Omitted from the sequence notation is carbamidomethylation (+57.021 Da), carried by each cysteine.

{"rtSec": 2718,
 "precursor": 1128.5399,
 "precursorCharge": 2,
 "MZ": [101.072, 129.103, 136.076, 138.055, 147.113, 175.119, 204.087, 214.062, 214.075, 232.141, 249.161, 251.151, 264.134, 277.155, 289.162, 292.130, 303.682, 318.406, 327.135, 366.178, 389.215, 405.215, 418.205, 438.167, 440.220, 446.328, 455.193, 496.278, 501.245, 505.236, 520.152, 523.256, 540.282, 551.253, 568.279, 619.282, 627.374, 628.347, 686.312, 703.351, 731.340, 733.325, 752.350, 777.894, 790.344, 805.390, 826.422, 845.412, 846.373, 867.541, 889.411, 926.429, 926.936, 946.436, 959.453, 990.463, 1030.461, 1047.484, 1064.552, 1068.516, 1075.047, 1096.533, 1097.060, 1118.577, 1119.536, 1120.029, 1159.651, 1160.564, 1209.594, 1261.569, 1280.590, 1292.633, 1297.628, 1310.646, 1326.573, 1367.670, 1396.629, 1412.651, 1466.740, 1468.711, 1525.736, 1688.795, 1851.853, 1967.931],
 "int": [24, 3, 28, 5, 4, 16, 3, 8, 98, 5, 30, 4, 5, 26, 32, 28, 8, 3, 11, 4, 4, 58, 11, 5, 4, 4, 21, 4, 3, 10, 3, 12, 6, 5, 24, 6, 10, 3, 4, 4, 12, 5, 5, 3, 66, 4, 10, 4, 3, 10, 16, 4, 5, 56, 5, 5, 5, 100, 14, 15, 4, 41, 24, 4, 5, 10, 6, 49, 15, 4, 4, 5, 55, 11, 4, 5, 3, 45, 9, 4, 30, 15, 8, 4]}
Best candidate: LYQYYLDHLTGVGNNSEGGR, 99%
Modifications: none; Chemical formula: C99H146N28O33; Bonds covered: 18 of 19; Protein match: Transcriptional regulator ATRX (ATRX, P46100); Taxon: Homo sapiens; Stretches of unproven order: L1-Y2
Annotated peaks: 1047.484 (y11); 790.344 (y8); 405.215 (b3); 946.436 (y10); 1297.628 (y13); 1160.564 (y12); 1412.651 (y14); 289.162 (y3); 1525.736 (y15); 249.161 (a2); 136.076 (imm(Y)); 292.130 (int YQ); 277.155 (b2); 568.279 (b4); 101.072 (imm(Q)); 455.193 (int YQY); 175.119 (y1); 889.411 (y9); 1688.795 (y16); 1209.594 (b9); 731.340 (b5); 327.135 (int YY); 418.205 (y4); 1310.646 (b10); 826.422 (b6-H2O); 1120.029 (precursor-NH3++); 505.236 (y5); 1466.740 (b12); 1851.853 (y17); 540.282 (a4); 619.282 (y6); 959.453 (b7); 264.134 (int YQ-CO); 1119.536 (precursor-H2O++); 733.325 (y7); 1292.633 (b10-H2O); 1367.670 (b11); 990.463 (y18++); 551.253 (b4-NH3); 1030.461 (y11-NH3); 926.936 (y17++ 13C); 232.141 (y2); 440.220 (int YYL); 1967.931 (b17); 703.351 (a5); 1280.590 (y13-NH3); 366.178 (int LDH); 251.151 (int HL); 926.429 (y17++)

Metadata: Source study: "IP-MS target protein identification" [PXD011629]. Recorded for this sample: material: SDS-PAGE gel band of immunoprecipitate; treatment: immunoprecipitation with monoclonal antibody; extract: antibody pull-down, in-gel digest. The proteins underwent trypsin digestion. How were the ions fragmented? By HCD.